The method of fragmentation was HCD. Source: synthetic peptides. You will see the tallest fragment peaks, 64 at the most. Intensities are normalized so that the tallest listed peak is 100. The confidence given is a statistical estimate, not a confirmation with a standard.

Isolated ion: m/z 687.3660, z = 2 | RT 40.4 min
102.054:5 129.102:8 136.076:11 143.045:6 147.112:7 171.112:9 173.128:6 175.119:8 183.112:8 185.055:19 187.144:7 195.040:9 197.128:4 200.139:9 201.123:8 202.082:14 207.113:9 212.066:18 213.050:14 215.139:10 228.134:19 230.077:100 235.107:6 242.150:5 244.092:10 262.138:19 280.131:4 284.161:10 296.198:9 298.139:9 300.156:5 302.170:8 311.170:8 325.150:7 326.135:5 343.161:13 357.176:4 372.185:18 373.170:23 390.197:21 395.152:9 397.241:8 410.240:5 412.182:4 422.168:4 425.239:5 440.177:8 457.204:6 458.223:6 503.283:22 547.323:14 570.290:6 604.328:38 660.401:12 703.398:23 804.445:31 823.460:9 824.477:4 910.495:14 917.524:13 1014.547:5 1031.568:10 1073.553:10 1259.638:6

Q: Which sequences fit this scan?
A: DNLNLTVTLQDK - confident, 99%

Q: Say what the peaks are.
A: 147.11 -> y1; 262.14 -> y2; 390.20 -> y3; 503.28 -> y4; 604.33 -> y5; 703.40 -> y6; 804.45 -> y7; 917.52 -> y8; 1031.57 -> y9; 230.08 -> b2; 343.16 -> b3; 457.20 -> b4; 570.29 -> b5; 129.10 -> y1-H2O; 372.19 -> y3-H2O; 373.17 -> y3-NH3; 1014.55 -> y9-NH3; 212.07 -> b2-H2O; 213.05 -> b2-NH3; 325.15 -> b3-H2O; 326.14 -> b3-NH3; 440.18 -> b4-NH3; 202.08 -> a2; 173.13 -> internal TV-CO; 183.11 -> internal TV-H2O; 187.14 -> internal LT-CO; 197.13 -> internal LT-H2O; 200.14 -> internal NL-CO; 201.12 -> internal TV; 215.14 -> internal LT; 228.13 -> internal NL; 242.15 -> internal LQ; 244.09 -> internal QD; 284.16 -> internal TVT-H2O; 302.17 -> internal TVT; 357.18 -> internal LQD; 458.22 -> internal TLQD

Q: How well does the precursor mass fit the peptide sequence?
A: Expected m/z 687.3672; deviation -1.7 ppm.

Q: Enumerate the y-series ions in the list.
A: y1, y2, y3, y4, y5, y6, y7, y8 and y9.

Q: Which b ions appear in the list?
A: b2, b3, b4 and b5.

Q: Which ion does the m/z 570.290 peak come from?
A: m/z 570.290: b5, the first 5 residues (DNLNL), charge 1+.